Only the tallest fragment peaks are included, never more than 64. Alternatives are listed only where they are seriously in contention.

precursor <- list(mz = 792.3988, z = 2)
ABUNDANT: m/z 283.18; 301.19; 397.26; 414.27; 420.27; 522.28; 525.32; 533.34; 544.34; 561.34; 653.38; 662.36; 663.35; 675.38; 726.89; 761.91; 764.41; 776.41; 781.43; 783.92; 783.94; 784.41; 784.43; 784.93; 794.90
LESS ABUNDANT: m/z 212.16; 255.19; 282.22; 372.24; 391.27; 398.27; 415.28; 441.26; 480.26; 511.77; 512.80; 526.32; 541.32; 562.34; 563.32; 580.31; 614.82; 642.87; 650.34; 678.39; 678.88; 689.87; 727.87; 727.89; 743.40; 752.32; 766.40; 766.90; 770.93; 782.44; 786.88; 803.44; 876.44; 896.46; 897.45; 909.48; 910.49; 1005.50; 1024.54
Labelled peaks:
397.26 y3 +HQL
525.32 y4 +Q
653.38 y5 +Q
781.43 y6 +Q
391.27 y6^2
909.48 y7 +Q
301.19 b3 +ATQ
414.27 b4 +L
561.34 b5 +F
675.38 b6 +N
803.44 b7 +Q
726.89 b12^2
283.18 b3-H2O
544.34 b5-NH3
533.34 a5
415.28 b4 iso1
526.32 y4 iso1
562.34 b5 iso1
782.44 y6 iso1
Proposed peptide: ATQLFNQQQQHQL (very strong, 99%)
Elemental formula: C68H106N22O22
Precursor error: -1.4 ppm
Bonds covered: 9 of 12
From protein: Low-affinity phosphate transporter PHO91 (PHO91, P27514)
Cleavage: one end was not made by the enzyme

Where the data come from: Sample from Saccharomyces cerevisiae. The sample: strain: BY4741; material: isolated vacuoles; genotype: vps35 deletion; time: stationary phase. Digested with trypsin. MS2 resolution: low (0.5 m/z tolerance).